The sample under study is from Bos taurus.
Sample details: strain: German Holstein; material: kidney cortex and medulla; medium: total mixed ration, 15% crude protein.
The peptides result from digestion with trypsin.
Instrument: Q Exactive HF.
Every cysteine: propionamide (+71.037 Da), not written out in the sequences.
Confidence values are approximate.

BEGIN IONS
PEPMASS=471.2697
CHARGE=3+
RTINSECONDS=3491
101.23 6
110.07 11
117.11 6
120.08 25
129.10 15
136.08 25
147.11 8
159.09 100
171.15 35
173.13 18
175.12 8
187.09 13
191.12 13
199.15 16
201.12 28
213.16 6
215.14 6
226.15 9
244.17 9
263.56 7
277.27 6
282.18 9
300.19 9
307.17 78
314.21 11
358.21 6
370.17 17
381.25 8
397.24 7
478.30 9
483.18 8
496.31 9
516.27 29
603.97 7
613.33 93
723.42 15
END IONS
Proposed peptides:
  VVTVLTWPGTNPK - 0.99
Formula: C66H106N16O18 | Matched intensity: 75% | Backbone bonds with an ion: 7 of 12 | Protein: N-acyl-aliphatic-L-amino acid amidohydrolase (ACY1, F6REA4) | Position in protein: 59-71 | Protein's organism: Bos taurus | Neutral mass: 1410.787 Da
Interpreted peaks: [(129.10, "y1-H2O"), (147.11, "y1"), (159.09, "immonium W"), (171.15, "a2"), (173.13, "int(VT-CO)"), (199.15, "b2"), (201.12, "int(VT)"), (213.16, "int(VL)"), (215.14, "int(LT)"), (226.15, "y2-H2O"), (244.17, "y2"), (282.18, "b3-H2O"), (300.19, "b3"), (307.17, "y6++"), (314.21, "int(TVL)"), (358.21, "y3"), (370.17, "int(PGTN)"), (381.25, "b4-H2O"), (516.27, "y5"), (613.33, "y6")]